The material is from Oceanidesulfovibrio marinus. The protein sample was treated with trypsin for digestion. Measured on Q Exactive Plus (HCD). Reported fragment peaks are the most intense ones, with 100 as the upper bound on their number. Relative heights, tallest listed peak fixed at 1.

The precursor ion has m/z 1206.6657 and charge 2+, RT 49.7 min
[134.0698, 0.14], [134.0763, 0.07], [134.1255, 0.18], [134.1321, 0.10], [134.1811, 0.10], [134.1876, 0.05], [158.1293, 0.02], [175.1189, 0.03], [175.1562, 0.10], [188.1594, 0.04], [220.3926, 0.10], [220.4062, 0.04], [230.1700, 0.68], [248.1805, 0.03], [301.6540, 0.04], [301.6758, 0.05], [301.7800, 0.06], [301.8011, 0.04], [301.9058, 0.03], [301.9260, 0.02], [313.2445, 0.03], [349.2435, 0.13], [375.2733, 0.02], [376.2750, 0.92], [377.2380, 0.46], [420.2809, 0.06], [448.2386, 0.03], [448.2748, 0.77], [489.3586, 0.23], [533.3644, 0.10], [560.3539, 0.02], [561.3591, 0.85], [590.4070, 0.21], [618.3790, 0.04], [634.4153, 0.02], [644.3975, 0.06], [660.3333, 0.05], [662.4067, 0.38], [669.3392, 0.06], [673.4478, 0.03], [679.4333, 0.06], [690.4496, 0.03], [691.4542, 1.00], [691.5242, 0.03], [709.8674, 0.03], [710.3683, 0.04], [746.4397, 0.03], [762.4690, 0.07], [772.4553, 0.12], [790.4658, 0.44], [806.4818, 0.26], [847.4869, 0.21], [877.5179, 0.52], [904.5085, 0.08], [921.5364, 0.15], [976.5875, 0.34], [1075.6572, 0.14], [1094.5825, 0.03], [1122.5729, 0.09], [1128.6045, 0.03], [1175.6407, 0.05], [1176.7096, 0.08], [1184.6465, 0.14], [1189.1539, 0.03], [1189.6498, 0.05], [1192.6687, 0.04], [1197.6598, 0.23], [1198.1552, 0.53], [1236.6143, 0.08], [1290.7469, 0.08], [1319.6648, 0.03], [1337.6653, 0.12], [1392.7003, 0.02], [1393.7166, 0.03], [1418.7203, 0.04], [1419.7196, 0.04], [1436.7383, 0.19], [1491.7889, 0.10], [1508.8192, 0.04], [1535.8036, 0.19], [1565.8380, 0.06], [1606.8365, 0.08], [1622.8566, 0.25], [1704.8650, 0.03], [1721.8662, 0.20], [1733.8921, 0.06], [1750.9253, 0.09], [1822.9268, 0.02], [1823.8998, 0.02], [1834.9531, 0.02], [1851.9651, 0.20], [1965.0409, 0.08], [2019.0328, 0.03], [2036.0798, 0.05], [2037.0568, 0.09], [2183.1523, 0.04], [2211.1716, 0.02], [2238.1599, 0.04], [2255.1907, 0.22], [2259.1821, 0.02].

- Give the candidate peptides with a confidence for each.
  (tmt)-FAITQGGW(diox)NTVVADTTLK(tmt) (high, 90%)

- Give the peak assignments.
  intact tag (230.1700), a_1 (349.2435), y_1 (376.2750), b_1 (377.2380), a_2 (420.2809), b_2 (448.2748), y_2 (489.3586), a_3 (533.3644), b_3 (561.3591), y_3 (590.4070), a_4 (634.4153), b_4-H2O (644.3975), b_4 (662.4067), y_4-H2O (673.4478), y_4 (691.4542), a_5 (762.4690), b_5-H2O (772.4553), b_5 (790.4658), y_5 (806.4818), b_6 (847.4869), y_6 (877.5179), b_7 (904.5085), y_7 (976.5875), y_8 (1075.6572), a_8 (1094.5825), b_8 (1122.5729), y_9 (1176.7096), prec-H2O++ (1197.6598), prec-NH3++ (1198.1552), b_9 (1236.6143), y_10 (1290.7469), b_10-H2O (1319.6648), b_10 (1337.6653), b_11-H2O (1418.7203), b_11-NH3 (1419.7196), b_11 (1436.7383), y_11-NH3 (1491.7889), y_11 (1508.8192), b_12 (1535.8036), y_12 (1565.8380), b_13 (1606.8365), y_13 (1622.8566), b_14 (1721.8662), y_14-NH3 (1733.8921), y_14 (1750.9253), b_15 (1822.9268), y_15 (1851.9651), y_16 (1965.0409), b_17-H2O (2019.0328), y_17 (2036.0798), b_17 (2037.0568)